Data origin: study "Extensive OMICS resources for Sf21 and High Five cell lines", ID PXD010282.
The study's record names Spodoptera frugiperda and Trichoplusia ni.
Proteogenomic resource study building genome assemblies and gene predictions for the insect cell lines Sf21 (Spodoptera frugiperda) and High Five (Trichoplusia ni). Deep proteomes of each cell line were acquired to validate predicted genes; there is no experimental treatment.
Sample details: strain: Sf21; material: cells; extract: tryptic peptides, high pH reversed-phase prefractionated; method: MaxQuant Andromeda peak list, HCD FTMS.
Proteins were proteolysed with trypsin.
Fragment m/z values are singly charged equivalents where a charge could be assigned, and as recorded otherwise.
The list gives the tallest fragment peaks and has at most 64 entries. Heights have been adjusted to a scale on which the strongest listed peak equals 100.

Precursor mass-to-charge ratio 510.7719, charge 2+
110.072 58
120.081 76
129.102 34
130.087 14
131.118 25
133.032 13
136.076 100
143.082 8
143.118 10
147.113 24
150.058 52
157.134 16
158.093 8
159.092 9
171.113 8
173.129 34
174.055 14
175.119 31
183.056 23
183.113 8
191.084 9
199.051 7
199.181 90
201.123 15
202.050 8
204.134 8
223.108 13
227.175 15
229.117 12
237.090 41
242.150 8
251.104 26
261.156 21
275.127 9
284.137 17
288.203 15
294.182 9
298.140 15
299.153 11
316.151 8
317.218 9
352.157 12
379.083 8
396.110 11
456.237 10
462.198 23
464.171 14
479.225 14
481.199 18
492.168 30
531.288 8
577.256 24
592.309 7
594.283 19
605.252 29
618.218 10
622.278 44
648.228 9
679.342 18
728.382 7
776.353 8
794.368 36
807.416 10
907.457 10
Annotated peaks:
129.102 y1-18
130.087 y1-17
147.113 y1
159.092 imm. W
199.181 a2
227.175 b2
261.156 y2
298.140 int(LDS-18)
316.151 int(LDS)
462.198 y3-17
479.225 y3
592.309 y4
679.342 y5
776.353 y6-18
794.368 y6
907.457 y7
Candidate sequences: {"LLDSLW[+31.9898]NK": "highly likely"}
PTMs: dioxidation on W6
Monoisotopic mass: 1019.5288 Da
Precursor error: +0.5 ppm
Matched intensity: 26%
Observed mass: 1019.529 Da
Residues the ladder does not order: none